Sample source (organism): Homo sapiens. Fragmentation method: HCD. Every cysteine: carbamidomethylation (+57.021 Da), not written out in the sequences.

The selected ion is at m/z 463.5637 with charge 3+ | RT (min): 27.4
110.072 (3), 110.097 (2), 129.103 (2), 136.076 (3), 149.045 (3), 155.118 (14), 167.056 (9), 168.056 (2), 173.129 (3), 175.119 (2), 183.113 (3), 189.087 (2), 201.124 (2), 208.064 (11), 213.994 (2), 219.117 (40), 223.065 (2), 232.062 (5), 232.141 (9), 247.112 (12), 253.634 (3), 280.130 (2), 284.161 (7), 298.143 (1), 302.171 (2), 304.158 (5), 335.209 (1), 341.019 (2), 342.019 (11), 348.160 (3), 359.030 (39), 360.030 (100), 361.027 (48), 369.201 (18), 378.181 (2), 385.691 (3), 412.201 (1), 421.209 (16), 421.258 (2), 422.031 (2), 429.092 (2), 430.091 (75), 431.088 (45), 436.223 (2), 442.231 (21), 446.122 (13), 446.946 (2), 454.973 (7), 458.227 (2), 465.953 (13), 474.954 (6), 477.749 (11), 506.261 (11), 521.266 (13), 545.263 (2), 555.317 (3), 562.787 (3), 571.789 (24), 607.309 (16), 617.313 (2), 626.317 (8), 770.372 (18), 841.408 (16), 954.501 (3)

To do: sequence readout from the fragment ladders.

The precursor, m/z 463.5637 with charge state 3+, has neutral mass 1387.669 Da.

y ladder (C-terminus first), start = water + proton (19.018):
y1 175.119: +156.101 = R
y2 232.141: +57.022 = G
y3 369.201: +137.060 = H
y4 506.261: +137.060 = H
y5 607.309: +101.048 = T
y6 770.372: +163.063 = Y
y7 841.408: +71.036 = A
y8 954.501: +113.093 = L/I
Whole peptide (MH+) minus the last y ion: 434.18 = a gap, left open

b ladder from the N-terminus, baseline proton = 1.007:
b2 247.112: +246.105 = possibly M(+15.99) + V
b3 348.160: +101.048 = T

The complement of y 954.501 lies 87.02 from b 348.160: S

What the steps support is [246.105]TSLAYTHHGR; they leave the rest open. Any L could be I.

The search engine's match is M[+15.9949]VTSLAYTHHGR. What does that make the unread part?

The gap of 246.105 is M[+15.9949]V, calculated 246.104.
Peptide mass: 1387.667 Da (calculated).

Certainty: 0.99
What each peak is: {"219.117": "a(2)", "571.789": "y(10)++", "442.231": "prec-CH4SO+++", "369.201": "y(3)", "770.372": "y(6)", "607.309": "y(5)", "841.408": "y(7)", "421.209": "y(7)++", "521.266": "y(9)++", "247.112": "b(2)", "477.749": "y(8)++", "506.261": "y(4)", "232.141": "y(2)", "284.161": "b(3)-CH4SO", "304.158": "y(5)++", "110.072": "Imm-H", "136.076": "Imm-Y", "253.634": "y(4)++", "562.787": "y(10)-H2O++", "348.160": "b(3)", "954.501": "y(8)", "385.691": "y(6)++", "555.317": "b(6)-CH4SO", "183.113": "b(2)-CH4SO", "175.119": "y(1)", "302.171": "internal TSL", "412.201": "y(7)-H2O++"}